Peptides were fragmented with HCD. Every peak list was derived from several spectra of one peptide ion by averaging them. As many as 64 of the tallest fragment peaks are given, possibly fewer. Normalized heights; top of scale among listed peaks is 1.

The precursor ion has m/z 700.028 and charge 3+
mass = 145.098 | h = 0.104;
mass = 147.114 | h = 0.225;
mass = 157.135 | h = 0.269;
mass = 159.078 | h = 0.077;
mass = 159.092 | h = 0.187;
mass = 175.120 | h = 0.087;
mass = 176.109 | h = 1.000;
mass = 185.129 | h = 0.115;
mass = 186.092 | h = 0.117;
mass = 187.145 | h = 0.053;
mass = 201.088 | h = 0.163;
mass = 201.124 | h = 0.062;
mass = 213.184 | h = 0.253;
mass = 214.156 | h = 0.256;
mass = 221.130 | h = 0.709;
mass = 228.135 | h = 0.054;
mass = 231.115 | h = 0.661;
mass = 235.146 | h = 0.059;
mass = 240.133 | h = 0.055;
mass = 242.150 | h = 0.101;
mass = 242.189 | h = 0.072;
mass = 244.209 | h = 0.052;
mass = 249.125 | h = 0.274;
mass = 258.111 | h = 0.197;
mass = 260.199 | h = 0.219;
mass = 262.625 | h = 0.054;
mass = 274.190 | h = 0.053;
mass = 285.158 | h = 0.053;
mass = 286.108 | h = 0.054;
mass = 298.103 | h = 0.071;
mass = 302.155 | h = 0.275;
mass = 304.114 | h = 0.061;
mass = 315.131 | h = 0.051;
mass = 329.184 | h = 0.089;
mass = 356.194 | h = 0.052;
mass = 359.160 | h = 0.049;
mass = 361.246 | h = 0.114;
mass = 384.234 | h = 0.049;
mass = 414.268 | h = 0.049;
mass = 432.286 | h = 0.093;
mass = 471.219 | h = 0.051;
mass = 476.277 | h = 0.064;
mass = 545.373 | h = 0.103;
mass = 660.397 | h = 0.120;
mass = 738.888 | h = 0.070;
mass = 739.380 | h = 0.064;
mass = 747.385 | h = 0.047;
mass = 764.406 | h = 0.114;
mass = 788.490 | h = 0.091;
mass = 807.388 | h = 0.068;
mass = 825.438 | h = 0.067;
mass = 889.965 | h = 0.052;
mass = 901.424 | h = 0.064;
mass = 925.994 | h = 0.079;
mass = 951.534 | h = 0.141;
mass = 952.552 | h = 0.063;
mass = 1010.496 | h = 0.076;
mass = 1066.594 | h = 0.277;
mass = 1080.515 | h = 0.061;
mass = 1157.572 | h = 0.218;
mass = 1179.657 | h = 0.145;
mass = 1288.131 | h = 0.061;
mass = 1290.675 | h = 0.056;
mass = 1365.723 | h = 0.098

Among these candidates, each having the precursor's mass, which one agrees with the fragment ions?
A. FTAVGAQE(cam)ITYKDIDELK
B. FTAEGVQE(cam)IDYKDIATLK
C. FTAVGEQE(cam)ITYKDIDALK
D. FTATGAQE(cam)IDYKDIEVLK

B, that is, FTAEGVQE(cam)IDYKDIATLK. In terms of matched b and y ions, the counts are 4 for A, 16 for B, 8 for C and 4 for D.

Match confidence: 0.95
Fragment annotation: 147.11: y1, 260.20: y2, 361.25: y3, 432.29: y4, 545.37: y5, 660.40: y6, 788.49: y7, 951.53: y8, 476.28: y8^2, 1066.59: y9, 1179.66: y10, 1365.72: y11, 747.39: y12^2, 825.44: y14^2, 889.97: y15^2, 249.13: b2, 242.19: y2-18, 414.27: y4-18, 738.89: y12-17^2, 231.12: b2-18, 302.16: b3-18, 901.42: b8-18, 221.13: a2, 157.14: int IA-28, 185.13: int IA, 201.09: int AE, 228.14: int VQ, 258.11: int AEG, 285.16: int GVQ, 315.13: int QE(cam), 359.16: int TAEG, 471.22: int GVQE(cam), 739.38: y12-17^2 13C, 952.55: y8 13C